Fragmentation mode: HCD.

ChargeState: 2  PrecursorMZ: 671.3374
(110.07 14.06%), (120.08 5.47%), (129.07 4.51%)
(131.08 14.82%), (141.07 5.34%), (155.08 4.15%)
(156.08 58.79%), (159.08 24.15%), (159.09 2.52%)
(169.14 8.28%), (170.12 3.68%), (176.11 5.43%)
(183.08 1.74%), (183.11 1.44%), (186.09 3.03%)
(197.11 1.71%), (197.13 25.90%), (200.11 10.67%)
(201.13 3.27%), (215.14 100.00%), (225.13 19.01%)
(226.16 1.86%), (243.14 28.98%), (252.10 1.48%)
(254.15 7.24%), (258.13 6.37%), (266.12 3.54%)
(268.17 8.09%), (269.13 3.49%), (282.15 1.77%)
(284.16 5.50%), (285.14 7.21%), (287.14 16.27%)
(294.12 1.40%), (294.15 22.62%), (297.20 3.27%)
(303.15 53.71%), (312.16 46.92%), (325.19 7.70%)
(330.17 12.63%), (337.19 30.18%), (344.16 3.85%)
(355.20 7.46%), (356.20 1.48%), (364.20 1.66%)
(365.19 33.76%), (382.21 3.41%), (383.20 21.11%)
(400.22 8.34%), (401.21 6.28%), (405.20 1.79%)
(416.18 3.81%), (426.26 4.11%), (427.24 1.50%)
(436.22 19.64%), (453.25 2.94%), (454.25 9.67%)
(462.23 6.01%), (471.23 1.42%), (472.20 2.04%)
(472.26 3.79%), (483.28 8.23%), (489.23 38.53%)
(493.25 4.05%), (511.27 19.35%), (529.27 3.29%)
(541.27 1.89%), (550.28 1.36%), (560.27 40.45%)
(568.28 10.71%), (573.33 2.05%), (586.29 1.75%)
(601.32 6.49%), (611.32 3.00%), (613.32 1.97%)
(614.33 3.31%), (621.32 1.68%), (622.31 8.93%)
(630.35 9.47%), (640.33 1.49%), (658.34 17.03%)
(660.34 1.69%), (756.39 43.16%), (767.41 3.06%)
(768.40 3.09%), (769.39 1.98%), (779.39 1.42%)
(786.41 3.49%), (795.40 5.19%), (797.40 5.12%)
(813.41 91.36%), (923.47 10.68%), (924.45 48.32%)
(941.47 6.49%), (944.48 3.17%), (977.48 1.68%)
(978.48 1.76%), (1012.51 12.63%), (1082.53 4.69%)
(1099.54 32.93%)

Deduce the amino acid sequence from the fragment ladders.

The precursor m/z of 671.3374 at charge 2+ translates to a neutral mass of 1340.660 Da.

y ions, from the C-terminus, starting at water plus a proton (19.018):
y1 156.08: +137.06 = H
y2 303.15: +147.07 = F
y3 489.23: +186.08 = W
y4 560.27: +71.04 = A
y6 756.39: +196.12 = a mass that would fit P + V
y7 813.41: +57.02 = G
y8 941.47: +128.06 = Q
y9 1012.51: +71.04 = A
y10 1099.54: +87.03 = S
Intact peptide (MH+) less the final y ion: 242.13 = a mass that would fit E + L/I, or K + N

We read the b series from the N-terminus, starting from a proton (1.007):
b2 243.14: +242.13 = a mass that would fit E + L/I, or K + N
b3 330.17: +87.03 = S
b4 401.21: +71.04 = A
b5 529.27: +128.06 = Q
b6 586.29: +57.02 = G

So far the sequence reads [242.13 Da]SAQG[196.12 Da]AWFH, with masses in place of the unread parts.

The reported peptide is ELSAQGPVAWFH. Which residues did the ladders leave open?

242.13 Da is EL, whose residues add up to 242.127.
196.12 Da is PV, whose residues add up to 196.121.
The peptide's calculated mass is 1340.651 Da.

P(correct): 0.99
Ions assigned: 110.07 imm. H, 120.08 imm. F, 131.08 internal SA-CO, 141.07 internal SA-H2O, 155.08 internal GP, 156.08 y1, 159.08 internal SA, 159.09 imm. W, 169.14 internal PV-CO, 183.11 internal LS-H2O, 186.09 internal QG, 197.13 internal PV, 200.11 internal AQ, 201.13 internal LS, 215.14 a2, 225.13 b2-H2O, 243.14 b2, 254.15 internal GPV, 268.17 internal PVA, 269.13 internal SAQ-H2O, 285.14 y2-H2O, 287.14 internal SAQ, 303.15 y2, 312.16 b3-H2O, 325.19 internal GPVA, 330.17 b3, 344.16 internal SAQG, 382.21 internal QGPV, 383.20 b4-H2O, 400.22 internal LSAQ, 401.21 b4, 405.20 internal AWF, 454.25 internal PVAW, 489.23 y3, 529.27 b5, 541.27 y10-H2O^2, 550.28 y10^2, 560.27 y4, 568.28 b6-H2O, 586.29 b6, 601.32 internal PVAWF, 756.39 y6, 813.41 y7, 924.45 y8-NH3, 941.47 y8, 1012.51 y9, 1082.53 y10-NH3, 1099.54 y10